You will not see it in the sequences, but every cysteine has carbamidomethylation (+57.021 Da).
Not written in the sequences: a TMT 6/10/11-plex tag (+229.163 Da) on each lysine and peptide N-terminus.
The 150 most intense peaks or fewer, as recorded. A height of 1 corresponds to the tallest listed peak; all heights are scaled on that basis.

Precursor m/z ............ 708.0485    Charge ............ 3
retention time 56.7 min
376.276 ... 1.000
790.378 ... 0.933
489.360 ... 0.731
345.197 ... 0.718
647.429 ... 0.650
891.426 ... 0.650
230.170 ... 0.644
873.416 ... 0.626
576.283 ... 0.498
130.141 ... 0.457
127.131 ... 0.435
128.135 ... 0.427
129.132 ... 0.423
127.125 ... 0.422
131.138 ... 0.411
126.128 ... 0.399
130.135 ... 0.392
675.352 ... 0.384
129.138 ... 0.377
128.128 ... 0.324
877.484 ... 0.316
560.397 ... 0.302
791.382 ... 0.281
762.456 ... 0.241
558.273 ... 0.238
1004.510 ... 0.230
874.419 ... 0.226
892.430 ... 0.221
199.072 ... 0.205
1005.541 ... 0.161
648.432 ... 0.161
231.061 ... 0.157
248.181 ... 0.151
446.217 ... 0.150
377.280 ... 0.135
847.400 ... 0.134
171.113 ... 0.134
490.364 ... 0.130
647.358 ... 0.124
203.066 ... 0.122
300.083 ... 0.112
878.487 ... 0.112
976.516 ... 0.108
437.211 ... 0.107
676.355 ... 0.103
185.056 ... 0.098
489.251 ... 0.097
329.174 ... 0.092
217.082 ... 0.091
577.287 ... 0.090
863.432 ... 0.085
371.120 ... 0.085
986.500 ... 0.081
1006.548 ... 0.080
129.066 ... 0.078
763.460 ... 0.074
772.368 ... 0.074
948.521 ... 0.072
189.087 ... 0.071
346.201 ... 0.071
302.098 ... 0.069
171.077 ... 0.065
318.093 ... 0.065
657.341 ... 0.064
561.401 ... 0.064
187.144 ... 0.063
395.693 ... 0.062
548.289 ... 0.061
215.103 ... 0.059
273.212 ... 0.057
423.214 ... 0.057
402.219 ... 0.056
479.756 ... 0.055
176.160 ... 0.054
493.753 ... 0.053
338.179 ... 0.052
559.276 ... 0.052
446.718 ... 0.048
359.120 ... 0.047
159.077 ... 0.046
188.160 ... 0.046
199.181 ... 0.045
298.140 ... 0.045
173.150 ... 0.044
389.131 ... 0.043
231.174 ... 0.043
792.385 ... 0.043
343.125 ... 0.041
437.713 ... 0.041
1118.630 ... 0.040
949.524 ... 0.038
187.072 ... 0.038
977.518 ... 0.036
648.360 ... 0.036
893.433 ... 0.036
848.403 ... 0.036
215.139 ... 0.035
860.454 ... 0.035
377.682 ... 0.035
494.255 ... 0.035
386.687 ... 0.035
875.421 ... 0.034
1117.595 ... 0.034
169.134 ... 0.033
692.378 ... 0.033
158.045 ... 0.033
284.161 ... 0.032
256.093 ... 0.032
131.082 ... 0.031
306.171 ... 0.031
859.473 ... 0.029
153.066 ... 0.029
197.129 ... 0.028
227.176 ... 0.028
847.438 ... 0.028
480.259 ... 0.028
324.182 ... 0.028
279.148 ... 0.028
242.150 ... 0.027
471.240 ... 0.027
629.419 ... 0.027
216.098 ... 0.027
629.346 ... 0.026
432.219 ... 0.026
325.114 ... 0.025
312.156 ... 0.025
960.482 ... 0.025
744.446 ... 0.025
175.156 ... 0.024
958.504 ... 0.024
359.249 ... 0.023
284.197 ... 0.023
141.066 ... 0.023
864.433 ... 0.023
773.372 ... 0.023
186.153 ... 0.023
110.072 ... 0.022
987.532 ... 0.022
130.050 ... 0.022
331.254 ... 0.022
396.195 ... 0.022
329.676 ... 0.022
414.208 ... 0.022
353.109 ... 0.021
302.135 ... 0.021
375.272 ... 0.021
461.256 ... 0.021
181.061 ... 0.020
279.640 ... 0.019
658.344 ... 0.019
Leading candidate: N(+0.98)GSSVDTLLGAN(+0.98)DSALK [secure, 99%]
Modifications: deamidation on N1 and deamidation on N12
Chemical formula: C84[13C]8H154N20[15N]2O34
Calculated monoisotopic mass: 2121.1207 Da
Bond coverage: 16 of 16
Taxon: Plasmodium falciparum
Precursor neutral mass: 2121.124 Da
Order not shown by the fragments: none
What each peak is: 376.276 y1+, 489.360 y2+, 560.397 y3+, 647.429 y4+, 762.456 y5+, 877.484 y6+, 948.521 y7+, 1005.541 y8+, 1118.630 y9+, 345.197 b1+, 402.219 b2+, 489.251 b3+, 576.283 b4+, 675.352 b5+, 790.378 b6+, 891.426 b7+, 1004.510 b8+, 1117.595 b9+, 359.249 y1-NH3+, 629.419 y4-H2O+, 744.446 y5-H2O+, 859.473 y6-H2O+, 860.454 y6-NH3+, 987.532 y8-H2O+, 471.240 b3-H2O+, 558.273 b4-H2O+, 657.341 b5-H2O+, 772.368 b6-H2O+, 873.416 b7-H2O+, 986.500 b8-H2O+, 461.256 a3+, 548.289 a4+, 647.358 a5+, 863.432 a7+, 976.516 a8+, 129.066 int(GA), 131.082 int(SA-CO), 141.066 int(SA-H2O), 159.077 int(SA), 171.113 int(LG), 185.056 int(DS-H2O), 187.072 int(AN(+0.98)), 187.144 int(TL-CO), 189.087 int(DT-CO), 197.129 int(TL-H2O), 199.072 int(DT-H2O), 199.181 int(LL-CO), 203.066 int(DS), 215.103 int(VD), 215.139 int(TL), 217.082 int(DT), 227.176 int(LL), 231.061 int(N(+0.98)D), 242.150 int(LGA), 284.197 int(LLG), 300.083 int(N(+0.98)DS-H2O), 302.098 int(AN(+0.98)D), 302.135 int(SVD), 318.093 int(N(+0.98)DS), 359.120 int(GAN(+0.98)D), 389.131 int(AN(+0.98)DS), 230.170 whole tag, 126.128 reporter, 127.125 reporter, 127.131 reporter, 128.128 reporter, 128.135 reporter, 129.132 reporter, 129.138 reporter, 130.135 reporter, 130.141 reporter, 131.138 reporter, 231.174 whole tag isotope, 346.201 b1+ isotope, 377.280 y1+ isotope, 490.364 y2+ isotope, 559.276 b4-H2O+ isotope, 561.401 y3+ isotope, 577.287 b4+ isotope, 648.360 a5+ isotope, 648.432 y4+ isotope, 658.344 b5-H2O+ isotope, 676.355 b5+ isotope, 763.460 y5+ isotope, 773.372 b6-H2O+ isotope, 791.382 b6+ isotope, 792.385 b6+ 2nd isotope, 864.433 a7+ isotope, 874.419 b7-H2O+ isotope, 875.421 b7-H2O+ 2nd isotope, 878.487 y6+ isotope, 892.430 b7+ isotope, 893.433 b7+ 2nd isotope, 949.524 y7+ isotope, 977.518 a8+ isotope, 1006.548 y8+ isotope

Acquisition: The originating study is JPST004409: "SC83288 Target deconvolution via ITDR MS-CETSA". Sampled organism(s): Plasmodium falciparum. Recorded for this sample: run type: fraction series; material: live cells; treatment: SC83288 dose series and vehicle (DMSO); thermal challenge temperature: 37 °C; TMT channels: 10-point SC83288 concentration range and DMSO; fraction: 8. The peptides come from proteins digested with trypsin. Instrument: Q Exactive; fragmentation: HCD.